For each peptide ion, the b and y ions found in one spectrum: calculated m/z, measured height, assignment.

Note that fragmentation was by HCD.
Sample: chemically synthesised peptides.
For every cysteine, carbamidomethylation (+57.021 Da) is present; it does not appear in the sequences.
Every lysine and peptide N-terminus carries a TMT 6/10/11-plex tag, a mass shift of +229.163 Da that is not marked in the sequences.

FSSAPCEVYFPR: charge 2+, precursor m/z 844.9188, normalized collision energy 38
  175.119; 2600 y1
  272.172; 5200 y2
  377.239; 5601 b1
  419.240; 1801 y3
  464.271; 3701 b2
  534.253; 100 y8^2+
  551.303; 5200 b3
  582.303; 1600 y4
  622.340; 10000 b4
  681.372; 3401 y5
  719.393; 200 b5
  810.414; 700 y6
  879.423; 1000 b6
  970.445; 400 y7
  1008.466; 3799 b7
  1067.498; 3201 y8
  1107.534; 1899 b8
  1138.535; 1000 y9
  1225.567; 1200 y10
  1270.598; 900 b9
  1312.599; 2300 y11
  1417.666; 200 b10

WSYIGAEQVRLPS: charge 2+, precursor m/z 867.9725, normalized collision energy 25
  203.103; 2700 y2
  416.250; 5000 b1
  472.288; 1100 y4
  503.282; 2800 b2
  699.415; 2400 y6
  710.383; 8101 b10^2+
  766.925; 10000 b11^2+
  779.429; 4900 b4
  815.451; 2000 b12^2+
  836.450; 2000 b5
  907.488; 1400 b6
  956.516; 3301 y9
  1036.530; 2200 b7
  1069.600; 1899 y10
  1319.695; 2400 y12

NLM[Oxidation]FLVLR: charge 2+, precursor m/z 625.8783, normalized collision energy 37
  175.119; 10000 y1
  288.203; 800 y2
  344.213; 4600 b1
  387.271; 600 y3
  457.297; 2900 b2
  500.355; 600 y4
  604.333; 1801 b3
  647.424; 1500 y5
  751.401; 2600 b4
  794.459; 200 y6
  864.485; 1801 b5
  907.543; 200 y7
  963.553; 1200 b6
  1076.638; 300 b7

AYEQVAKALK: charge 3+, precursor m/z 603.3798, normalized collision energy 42
  301.207; 7202 b1
  376.276; 10000 y1
  459.331; 800 y4^2+
  464.271; 3799 b2
  489.360; 3701 y2
  494.850; 2700 y5^2+
  544.384; 2600 y6^2+
  560.397; 5498 y3
  593.313; 5200 b3
  608.413; 2100 y7^2+
  624.871; 3999 b7^2+
  660.390; 2600 b8^2+
  672.934; 2000 y8^2+
  716.932; 1700 b9^2+
  721.372; 7202 b4
  754.466; 3401 y9^2+
  820.440; 4199 b5
  891.477; 3201 b6
  917.655; 900 y4
  988.692; 1801 y5
  1087.760; 700 y6